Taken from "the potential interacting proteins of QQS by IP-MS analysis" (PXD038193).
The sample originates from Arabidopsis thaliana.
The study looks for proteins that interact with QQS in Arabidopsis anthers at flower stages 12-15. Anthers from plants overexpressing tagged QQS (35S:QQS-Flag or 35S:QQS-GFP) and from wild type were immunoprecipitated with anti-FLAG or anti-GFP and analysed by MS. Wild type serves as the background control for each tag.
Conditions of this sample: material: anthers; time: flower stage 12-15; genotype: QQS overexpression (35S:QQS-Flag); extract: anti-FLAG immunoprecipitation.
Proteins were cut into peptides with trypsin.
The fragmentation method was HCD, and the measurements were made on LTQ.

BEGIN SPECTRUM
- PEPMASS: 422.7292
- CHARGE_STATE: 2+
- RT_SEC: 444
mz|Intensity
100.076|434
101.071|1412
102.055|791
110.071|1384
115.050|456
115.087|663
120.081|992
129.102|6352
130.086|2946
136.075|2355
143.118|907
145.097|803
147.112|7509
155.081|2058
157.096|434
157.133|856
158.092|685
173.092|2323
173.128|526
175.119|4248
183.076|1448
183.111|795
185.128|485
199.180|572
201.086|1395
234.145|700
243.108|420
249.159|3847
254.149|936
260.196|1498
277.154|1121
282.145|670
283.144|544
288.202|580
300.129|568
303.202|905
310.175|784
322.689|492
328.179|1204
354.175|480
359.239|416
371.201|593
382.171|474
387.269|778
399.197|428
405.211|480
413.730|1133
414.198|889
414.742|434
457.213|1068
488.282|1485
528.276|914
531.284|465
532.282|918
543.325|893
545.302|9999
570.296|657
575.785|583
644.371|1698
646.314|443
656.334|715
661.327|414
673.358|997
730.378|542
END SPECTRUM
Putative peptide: EAVGGQGVK
Est. probability: 99%
Error: -1.4 ppm
Explained intensity: 51%
Bond coverage: 6 of 8
Observed mass: 843.444 Da
Stretches of unproven order: E1-A2, G7-V8
Labelled peaks: 545.302 y6, 147.112 y1, 129.102 y1-H2O, 130.086 y1-NH3, 173.092 a2, 644.371 y7, 488.282 y5, 183.076 b2-H2O, 101.071 Imm-Q, 201.086 b2, 528.276 y6-NH3, 303.202 y3, 414.198 b5, 102.055 a1, 282.145 b3-H2O, 300.129 internal GGQG, 322.689 y7++, 115.050 internal GG, 157.096 internal VG, 243.108 internal GGQ